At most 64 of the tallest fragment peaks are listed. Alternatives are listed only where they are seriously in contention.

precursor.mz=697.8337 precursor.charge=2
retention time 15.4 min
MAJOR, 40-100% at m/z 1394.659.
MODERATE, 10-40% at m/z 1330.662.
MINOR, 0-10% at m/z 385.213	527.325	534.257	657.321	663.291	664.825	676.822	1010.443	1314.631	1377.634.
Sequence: RLDM[Oxidation]ISEETER
Estimated confidence: fairly confident
Other contenders: nothing close
Mods: oxidation on M4
Molecular formula: C55H95N17O23S
Calculated monoisotopic mass: 1393.6507 Da
Precursor error: +1.5 ppm
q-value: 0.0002
From protein: DNA gyrase subunit B (gyrB, Q57FP6)
Location: 646-656
Protein's organism: Brucella abortus
Neutral mass: 1393.653 Da
Matched peaks: 1394.66 -> precursor, 1010.44 -> y8, 385.21 -> b3, 663.29 -> y5, 534.26 -> y4

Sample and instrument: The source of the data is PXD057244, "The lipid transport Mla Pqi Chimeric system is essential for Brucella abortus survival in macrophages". Taxon: Brucella abortus. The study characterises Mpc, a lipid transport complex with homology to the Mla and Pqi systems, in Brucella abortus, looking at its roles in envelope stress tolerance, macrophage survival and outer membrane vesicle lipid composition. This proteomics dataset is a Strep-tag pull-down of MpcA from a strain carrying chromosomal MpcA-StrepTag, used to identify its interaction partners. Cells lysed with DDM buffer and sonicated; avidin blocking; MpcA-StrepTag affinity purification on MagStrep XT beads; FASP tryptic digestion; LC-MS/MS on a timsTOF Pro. The sample: material: cell lysate; extract: Strep-tag affinity pull-down of MpcA (MagStrep XT beads). Proteins were digested with trypsin. Run on timsTOF Pro.